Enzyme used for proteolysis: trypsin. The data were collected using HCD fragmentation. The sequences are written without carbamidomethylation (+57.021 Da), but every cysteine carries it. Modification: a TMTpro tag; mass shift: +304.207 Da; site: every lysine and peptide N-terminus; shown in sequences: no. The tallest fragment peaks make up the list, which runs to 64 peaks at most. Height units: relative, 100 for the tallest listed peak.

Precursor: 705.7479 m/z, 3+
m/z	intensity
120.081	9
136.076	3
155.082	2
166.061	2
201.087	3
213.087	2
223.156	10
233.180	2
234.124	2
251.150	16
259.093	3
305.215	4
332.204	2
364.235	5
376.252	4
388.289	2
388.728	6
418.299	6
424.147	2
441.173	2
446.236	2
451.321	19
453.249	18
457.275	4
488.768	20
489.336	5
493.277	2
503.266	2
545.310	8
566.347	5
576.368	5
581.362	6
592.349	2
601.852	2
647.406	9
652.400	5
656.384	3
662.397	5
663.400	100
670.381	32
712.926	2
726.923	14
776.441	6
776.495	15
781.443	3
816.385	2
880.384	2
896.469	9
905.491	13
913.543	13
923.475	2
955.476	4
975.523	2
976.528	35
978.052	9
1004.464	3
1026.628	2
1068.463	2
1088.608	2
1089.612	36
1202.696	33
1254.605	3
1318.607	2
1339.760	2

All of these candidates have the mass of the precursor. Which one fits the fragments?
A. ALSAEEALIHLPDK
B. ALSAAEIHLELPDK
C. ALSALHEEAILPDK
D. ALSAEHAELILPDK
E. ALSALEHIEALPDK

Candidate A: ALSAEEALIHLPDK.

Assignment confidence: secure, 99%
Explained peaks: 201.087 AE internal; 213.087 PD internal; 223.156 IH-CO internal; 251.150 IH internal; 259.093 EE internal; 305.215 tag ion; 332.204 y3²⁺; 364.235 LIH internal; 376.252 b1; 451.321 y1; 457.275 y5²⁺; 489.336 b2; 566.347 y2; 576.368 b3; 647.406 b4; 663.400 y3; 670.381 b10²⁺; 726.923 b11²⁺; 776.441 b5; 905.491 b6; 913.543 y5; 976.528 b7; 1026.628 y6; 1089.612 b8; 1202.696 b9; 1339.760 b10